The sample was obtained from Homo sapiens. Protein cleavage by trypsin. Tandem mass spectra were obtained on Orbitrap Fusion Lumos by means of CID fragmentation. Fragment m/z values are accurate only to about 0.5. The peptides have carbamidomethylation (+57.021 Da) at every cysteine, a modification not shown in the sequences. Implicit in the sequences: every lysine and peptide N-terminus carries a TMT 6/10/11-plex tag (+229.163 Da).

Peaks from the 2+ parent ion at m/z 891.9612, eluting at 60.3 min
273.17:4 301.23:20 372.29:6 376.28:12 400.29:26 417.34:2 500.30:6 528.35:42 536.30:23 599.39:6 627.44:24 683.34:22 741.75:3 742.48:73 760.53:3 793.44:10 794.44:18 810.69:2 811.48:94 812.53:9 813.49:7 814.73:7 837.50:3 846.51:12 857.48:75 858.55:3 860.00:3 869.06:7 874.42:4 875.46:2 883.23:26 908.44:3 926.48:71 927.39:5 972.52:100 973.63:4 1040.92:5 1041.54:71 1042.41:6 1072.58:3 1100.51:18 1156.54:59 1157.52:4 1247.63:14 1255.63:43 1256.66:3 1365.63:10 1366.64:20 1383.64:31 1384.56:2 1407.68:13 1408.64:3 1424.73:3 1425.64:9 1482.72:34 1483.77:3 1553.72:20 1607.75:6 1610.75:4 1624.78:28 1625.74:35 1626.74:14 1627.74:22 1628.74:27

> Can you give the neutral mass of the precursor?
1781.908 Da, which is the difference m/z − 1.00728 multiplied by 2.

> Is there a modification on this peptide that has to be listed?
None.

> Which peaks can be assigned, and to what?
273.17 = a1+, 301.23 = b1+, 372.29 = a2+, 376.28 = y1+, 400.29 = b2+, 500.30 = a3+, 528.35 = b3+, 536.30 = y2+, 599.39 = a4+, 627.44 = b4+, 683.34 = y3+, 742.48 = b5+, 793.44 = y4-H2O+, 794.44 = y4-NH3+, 811.48 = y4+, 812.53 = y4+ 13C, 857.48 = b6+, 858.55 = b6+ 13C, 883.23 = precursor-H2O++, 908.44 = y5-H2O+, 926.48 = y5+, 927.39 = y5+ 13C, 972.52 = b7+, 973.63 = b7+ 13C, 1041.54 = y6+, 1042.41 = y6+ 13C, 1072.58 = a8+, 1100.51 = b8+, 1156.54 = y7+, 1157.52 = y7+ 13C, 1247.63 = b9+, 1255.63 = y8+, 1256.66 = y8+ 13C, 1365.63 = y9-H2O+, 1366.64 = y9-NH3+, 1383.64 = y9+, 1384.56 = y9+ 13C, 1407.68 = b10+, 1408.64 = b10+ 13C, 1482.72 = y10+, 1483.77 = y10+ 13C

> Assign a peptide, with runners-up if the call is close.
1) AVQVDDDQFCK (0.99)

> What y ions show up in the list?
y1, y2, y3, y4, y5, y6, y7, y8, y9 and y10.

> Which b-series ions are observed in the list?
b1, b2, b3, b4, b5, b6, b7, b8, b9 and b10.

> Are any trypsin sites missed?
None.